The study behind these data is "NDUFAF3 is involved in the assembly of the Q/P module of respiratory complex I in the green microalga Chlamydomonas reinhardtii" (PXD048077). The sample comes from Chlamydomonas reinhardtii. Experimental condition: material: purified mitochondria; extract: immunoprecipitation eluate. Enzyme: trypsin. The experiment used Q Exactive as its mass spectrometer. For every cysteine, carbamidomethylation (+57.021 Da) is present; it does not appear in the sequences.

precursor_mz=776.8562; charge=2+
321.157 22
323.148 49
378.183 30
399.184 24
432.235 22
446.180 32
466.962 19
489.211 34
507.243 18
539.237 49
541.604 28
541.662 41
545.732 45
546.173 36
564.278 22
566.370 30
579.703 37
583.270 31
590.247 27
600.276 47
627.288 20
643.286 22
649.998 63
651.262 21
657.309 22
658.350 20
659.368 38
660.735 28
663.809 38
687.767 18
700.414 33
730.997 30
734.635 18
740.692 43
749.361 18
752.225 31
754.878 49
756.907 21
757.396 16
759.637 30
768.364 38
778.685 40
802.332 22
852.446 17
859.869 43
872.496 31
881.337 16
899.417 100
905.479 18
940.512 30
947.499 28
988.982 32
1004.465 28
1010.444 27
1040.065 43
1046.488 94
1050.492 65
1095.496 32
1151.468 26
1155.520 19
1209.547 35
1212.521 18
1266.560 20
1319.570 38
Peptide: NATGYFN[Ammonia-loss]VLNDEGR
Est. probability: 35%
Neutral mass: 1551.698 Da
Ions assigned:
- b5-H2O, 489.21
- y5, 590.25
- y8, 899.42
- y9, 1046.49
- y10, 1209.55
- y11, 1266.56